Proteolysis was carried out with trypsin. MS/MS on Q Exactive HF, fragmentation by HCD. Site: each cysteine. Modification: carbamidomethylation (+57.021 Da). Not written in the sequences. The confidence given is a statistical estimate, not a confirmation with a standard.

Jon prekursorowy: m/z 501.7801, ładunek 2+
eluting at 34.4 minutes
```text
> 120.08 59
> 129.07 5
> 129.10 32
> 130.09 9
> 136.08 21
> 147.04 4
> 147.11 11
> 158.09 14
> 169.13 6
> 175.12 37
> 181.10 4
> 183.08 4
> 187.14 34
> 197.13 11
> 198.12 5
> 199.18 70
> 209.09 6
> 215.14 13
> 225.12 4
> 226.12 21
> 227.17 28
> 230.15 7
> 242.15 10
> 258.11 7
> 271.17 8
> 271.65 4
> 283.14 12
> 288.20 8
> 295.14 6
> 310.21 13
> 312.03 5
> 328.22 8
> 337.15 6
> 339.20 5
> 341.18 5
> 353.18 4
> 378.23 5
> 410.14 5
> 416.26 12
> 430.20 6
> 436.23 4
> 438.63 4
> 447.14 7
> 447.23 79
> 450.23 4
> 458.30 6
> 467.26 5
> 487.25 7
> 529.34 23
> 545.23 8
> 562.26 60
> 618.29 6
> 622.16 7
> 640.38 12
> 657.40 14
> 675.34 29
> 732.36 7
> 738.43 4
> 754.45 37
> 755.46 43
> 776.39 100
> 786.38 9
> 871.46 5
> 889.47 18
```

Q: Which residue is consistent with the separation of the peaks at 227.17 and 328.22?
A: The residue mass of threonine (T) is 101.05, which matches the gap of 101.05.

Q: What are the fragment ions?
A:
- y(1)+, 175.12
- y(5)+, 447.23
- y(6)+, 562.26
- y(7)+, 675.34
- y(8)+, 776.39
- y(9)+, 889.47
- b(2)+, 227.17
- b(3)+, 328.22
- y(1)-NH3+, 158.09
- y(5)-NH3+, 430.20
- y(6)-NH3+, 545.23
- y(9)-H2O+, 871.46
- y(9)-H2O++, 436.23
- b(3)-H2O+, 310.21
- a(2)+, 199.18
- internal-LT-CO, 187.14
- internal-LT-H2O, 197.13
- internal-LT, 215.14

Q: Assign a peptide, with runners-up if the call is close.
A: ILTIDGGGTR
Assignment confidence: confident
Probable co-eluting peptide: TKEAGMQPQLQIR/3 at m/z 500.60, with b(2)+ 230.15, y(2)+ 288.20, y(3)+ 416.26, b(5)+ 487.25, y(4)+ 529.34, y(5)+ 657.40, y(6)+ 754.45